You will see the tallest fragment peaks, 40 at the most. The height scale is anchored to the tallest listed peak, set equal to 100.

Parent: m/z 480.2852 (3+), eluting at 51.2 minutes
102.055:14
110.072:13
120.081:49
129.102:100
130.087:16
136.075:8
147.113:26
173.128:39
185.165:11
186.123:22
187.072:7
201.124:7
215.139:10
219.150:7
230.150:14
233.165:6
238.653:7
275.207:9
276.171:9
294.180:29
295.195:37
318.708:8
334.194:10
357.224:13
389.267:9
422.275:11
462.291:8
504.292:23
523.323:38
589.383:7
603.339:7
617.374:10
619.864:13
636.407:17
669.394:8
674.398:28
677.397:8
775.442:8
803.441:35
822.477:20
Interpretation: TVRFIGELTKFK (confidence 0.99)
Precursor error: -0.4 ppm
Intensity explained: 77%
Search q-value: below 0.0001
Protein: Regulator of nonsense transcripts 2 (Upf2, A2AT37)
Location: 664-675
Organism: Mus musculus
Order not shown by the fragments: none
Annotation: y_1 +K (147.11) | y_2 +F (294.18) | y_3 +K (422.28) | y_4 +T (523.32) | y_5 +L (636.41) | y_5++ (318.71) | y_7 +GE (822.48) | y_10++ +RFI (619.86) | y_11++ +V (669.39) | b_2 +TV (201.12) | b_3 +R (357.22) | b_4 +F (504.29) | b_5 +I (617.37) | b_6 +G (674.40) | b_7 +E (803.44) | y_1-H2O (129.10) | y_1-NH3 (130.09) | y_2-H2O (276.17) | a_2 (173.13) | a_5 (589.38) | a_7 (775.44) | int. GE (187.07) | int. LT (215.14) | int. TK (230.15) | immonium E (102.06) | immonium F (120.08)

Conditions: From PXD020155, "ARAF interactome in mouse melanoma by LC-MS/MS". The sample was obtained from Mus musculus. Protease used: trypsin. Mass spectrometer: Q Exactive HF-X. Fragmentation method: HCD.